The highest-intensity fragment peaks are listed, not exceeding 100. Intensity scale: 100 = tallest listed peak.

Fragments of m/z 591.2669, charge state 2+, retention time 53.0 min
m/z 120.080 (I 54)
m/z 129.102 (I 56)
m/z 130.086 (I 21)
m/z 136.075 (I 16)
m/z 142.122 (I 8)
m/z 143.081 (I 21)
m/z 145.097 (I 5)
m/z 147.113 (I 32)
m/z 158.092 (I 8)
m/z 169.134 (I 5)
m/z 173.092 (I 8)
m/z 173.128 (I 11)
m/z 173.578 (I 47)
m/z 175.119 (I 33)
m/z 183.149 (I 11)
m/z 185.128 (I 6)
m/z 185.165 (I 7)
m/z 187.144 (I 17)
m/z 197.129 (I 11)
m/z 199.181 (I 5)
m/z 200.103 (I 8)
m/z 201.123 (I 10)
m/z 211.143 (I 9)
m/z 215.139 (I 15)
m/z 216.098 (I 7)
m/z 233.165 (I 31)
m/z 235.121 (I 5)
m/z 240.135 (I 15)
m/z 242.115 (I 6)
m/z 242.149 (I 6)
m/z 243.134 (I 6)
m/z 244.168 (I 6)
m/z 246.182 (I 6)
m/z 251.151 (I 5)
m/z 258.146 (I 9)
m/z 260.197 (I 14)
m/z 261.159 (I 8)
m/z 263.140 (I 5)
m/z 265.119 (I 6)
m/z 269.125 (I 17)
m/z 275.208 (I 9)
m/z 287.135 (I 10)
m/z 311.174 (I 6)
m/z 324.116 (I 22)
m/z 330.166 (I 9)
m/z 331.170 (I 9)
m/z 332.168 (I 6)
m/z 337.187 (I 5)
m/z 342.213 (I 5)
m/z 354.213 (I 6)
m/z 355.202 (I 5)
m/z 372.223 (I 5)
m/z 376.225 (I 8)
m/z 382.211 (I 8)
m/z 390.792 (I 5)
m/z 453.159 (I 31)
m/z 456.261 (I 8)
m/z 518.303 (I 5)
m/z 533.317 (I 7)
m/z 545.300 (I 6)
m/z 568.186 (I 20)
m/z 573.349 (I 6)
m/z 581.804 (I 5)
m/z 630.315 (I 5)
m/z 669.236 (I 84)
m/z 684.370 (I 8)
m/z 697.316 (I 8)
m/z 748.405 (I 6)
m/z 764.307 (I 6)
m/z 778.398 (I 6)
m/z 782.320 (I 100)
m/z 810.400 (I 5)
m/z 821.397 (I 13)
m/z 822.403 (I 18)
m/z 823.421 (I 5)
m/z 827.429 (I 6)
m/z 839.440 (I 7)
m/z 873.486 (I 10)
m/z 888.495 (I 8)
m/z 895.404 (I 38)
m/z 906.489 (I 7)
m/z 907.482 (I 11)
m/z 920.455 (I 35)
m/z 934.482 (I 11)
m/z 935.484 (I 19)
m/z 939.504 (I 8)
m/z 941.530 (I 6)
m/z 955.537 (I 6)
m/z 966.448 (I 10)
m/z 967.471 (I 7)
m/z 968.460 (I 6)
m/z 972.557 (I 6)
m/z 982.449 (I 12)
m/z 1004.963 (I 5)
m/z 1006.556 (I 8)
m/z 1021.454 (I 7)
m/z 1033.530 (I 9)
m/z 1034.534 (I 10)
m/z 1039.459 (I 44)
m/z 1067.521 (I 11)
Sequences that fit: {"AAGSLLTDEC(+45.99)R": "confident, 99%"}
Modified residues: methylthio (MMTS) blocking on C10
Formula: C46H80N14O18S2
Error: -2.0 ppm
Share of listed intensity explained: 37%
Protein's organism: Mus musculus
Neutral mass: 1180.519 Da
Order not fixed by the main ion series: none
Fragment assignments: 143.08 b(2), 158.09 y(1)-NH3, 175.12 y(1), 200.10 b(3), 216.10 AGS internal, 240.14 GSL-H2O internal, 258.15 GSL internal, 269.13 b(4)-H2O, 287.14 b(4), 324.12 y(2), 330.17 LTD internal, 382.21 b(5)-H2O, 453.16 y(3), 568.19 y(4), 669.24 y(5), 764.31 y(6)-H2O, 782.32 y(6), 895.40 y(7), 1021.45 y(9)-H2O, 1039.46 y(9)

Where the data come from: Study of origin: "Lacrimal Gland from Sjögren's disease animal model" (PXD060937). Sample: Mus musculus. The study compares the lacrimal gland proteome of a mouse model of Sjögren's disease and aqueous-deficient dry eye with wild-type control mice. Lacrimal glands from 38-week-old male NOD-derived NOR/LtJ mice and age- and sex-matched BALB/c controls were analysed by label-free quantitative proteomics. Recorded for this sample: material: lacrimal gland; strain: BALB/c; health: healthy control; time: 38 weeks of age; extract: urea lysate, S-Trap tryptic digest. The protease here was trypsin. Fragmentation: HCD; instrument: Orbitrap Fusion ETD.